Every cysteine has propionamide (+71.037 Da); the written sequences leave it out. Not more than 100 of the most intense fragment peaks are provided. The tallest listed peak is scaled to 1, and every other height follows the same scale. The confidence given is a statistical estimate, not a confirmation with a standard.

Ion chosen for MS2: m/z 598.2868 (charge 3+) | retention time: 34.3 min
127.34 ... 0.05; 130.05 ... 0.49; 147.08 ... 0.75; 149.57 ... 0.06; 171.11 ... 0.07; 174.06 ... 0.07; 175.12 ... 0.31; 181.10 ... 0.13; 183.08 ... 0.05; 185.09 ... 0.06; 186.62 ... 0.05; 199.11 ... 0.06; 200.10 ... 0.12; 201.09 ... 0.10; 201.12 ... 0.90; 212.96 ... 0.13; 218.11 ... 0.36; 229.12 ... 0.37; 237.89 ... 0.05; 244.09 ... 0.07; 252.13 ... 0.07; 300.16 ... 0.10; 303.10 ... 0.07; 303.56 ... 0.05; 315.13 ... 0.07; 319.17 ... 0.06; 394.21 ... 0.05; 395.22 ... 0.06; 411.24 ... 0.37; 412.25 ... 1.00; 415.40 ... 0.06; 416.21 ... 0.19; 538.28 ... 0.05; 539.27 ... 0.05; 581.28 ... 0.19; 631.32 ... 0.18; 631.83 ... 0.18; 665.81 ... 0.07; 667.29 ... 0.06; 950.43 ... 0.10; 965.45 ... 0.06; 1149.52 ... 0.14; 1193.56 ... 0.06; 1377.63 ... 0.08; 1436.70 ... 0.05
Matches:
1. DIAQDQGPRPDPSPTAQ, strong, 90%
Molecular formula: C74H117N23O29
Error: -0.1 ppm
Matched intensity: 52%
Bond coverage: 6 of 16
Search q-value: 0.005
Measured neutral mass: 1791.839 Da
Fragment annotation: 147.08 -> y1, 218.11 -> y2, 416.21 -> y4, 229.12 -> b2, 300.16 -> b3, 1193.56 -> b11, 1377.63 -> b13, 130.05 -> y1-NH3, 200.10 -> y2-H2O, 201.09 -> y2-NH3, 201.12 -> a2, 171.11 -> PT-CO internal, 181.10 -> PT-H2O internal, 185.09 -> PS internal, 199.11 -> PT internal, 244.09 -> QD internal, 315.13 -> AQD internal

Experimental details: organism=Bos taurus. Conditions of this sample: strain: German Holstein; material: kidney cortex and medulla; medium: total mixed ration, 15% crude protein. The protease here was trypsin. These spectra were measured on Q Exactive HF.